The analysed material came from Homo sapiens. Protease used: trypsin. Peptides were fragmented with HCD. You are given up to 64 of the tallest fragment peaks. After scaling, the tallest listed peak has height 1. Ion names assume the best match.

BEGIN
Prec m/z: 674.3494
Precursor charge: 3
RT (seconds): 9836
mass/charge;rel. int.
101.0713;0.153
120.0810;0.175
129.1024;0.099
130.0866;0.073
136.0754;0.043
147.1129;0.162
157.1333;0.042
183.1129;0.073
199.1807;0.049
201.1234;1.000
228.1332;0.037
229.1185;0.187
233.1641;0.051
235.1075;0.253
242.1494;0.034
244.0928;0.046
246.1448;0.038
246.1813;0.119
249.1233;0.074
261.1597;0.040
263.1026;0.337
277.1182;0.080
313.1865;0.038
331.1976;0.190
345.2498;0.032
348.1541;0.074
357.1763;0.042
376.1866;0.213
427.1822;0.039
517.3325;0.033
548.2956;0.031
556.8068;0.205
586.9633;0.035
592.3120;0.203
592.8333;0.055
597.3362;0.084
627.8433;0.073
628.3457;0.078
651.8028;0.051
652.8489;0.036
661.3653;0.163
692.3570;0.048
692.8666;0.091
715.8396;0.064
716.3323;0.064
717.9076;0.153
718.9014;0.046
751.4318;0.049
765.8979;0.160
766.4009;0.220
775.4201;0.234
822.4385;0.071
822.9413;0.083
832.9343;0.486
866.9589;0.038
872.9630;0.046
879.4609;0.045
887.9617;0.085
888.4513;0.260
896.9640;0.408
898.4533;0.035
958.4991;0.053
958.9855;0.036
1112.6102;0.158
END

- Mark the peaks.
  101.0713: immonium Q, 120.0810: immonium F, 129.1024: y1-H2O, 130.0866: y1-NH3, 147.1129: y1, 201.1234: a2, 229.1185: b2, 235.1075: internal SF, 242.1494: internal LQ, 244.0928: internal QD, 246.1813: y2, 345.2498: y3, 357.1763: b3, 517.3325: y5, 597.3362: y11++, 652.8489: y12-NH3++, 661.3653: y12++, 717.9076: y13++, 751.4318: y7, 775.4201: y14++, 832.9343: y15++, 887.9617: y16-H2O++, 888.4513: y16-NH3++, 896.9640: y16++

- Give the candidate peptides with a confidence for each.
  DLQDDIQNRATSFATVVK 0.99

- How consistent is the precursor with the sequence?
  Since the calculated m/z is 674.3481, the error works out to +1.9 ppm.